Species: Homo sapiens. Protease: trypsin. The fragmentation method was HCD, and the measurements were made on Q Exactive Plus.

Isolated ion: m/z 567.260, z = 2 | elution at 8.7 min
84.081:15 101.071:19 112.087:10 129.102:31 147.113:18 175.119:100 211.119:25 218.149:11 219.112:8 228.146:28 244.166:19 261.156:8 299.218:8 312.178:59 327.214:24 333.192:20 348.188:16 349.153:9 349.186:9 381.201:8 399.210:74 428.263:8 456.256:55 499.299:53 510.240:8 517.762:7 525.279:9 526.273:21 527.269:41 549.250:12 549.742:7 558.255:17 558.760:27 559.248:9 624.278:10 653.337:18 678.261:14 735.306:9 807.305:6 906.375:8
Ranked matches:
1. ARVEC[Trioxidation]QSHR | very likely, 90%
Modified residues: trioxidation on C5
Matched intensity: 61%
Bond coverage: 7 of 8
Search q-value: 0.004
Neutral mass: 1132.505 Da
Order not shown by the fragments: A1-R2
Labelled peaks:
- imm(Q), 101.07
- imm(R-NH3), 112.09
- y1, 175.12
- b2-NH3, 211.12
- b2, 228.15
- a3, 299.22
- y2, 312.18
- b3, 327.21
- y3-H2O, 381.20
- y3, 399.21
- a4, 428.26
- b4, 456.26
- y4-NH3, 510.24
- y4, 527.27
- prec-H2O++, 558.26
- y5, 678.26
- b6, 735.31
- y6, 807.31
- y7, 906.38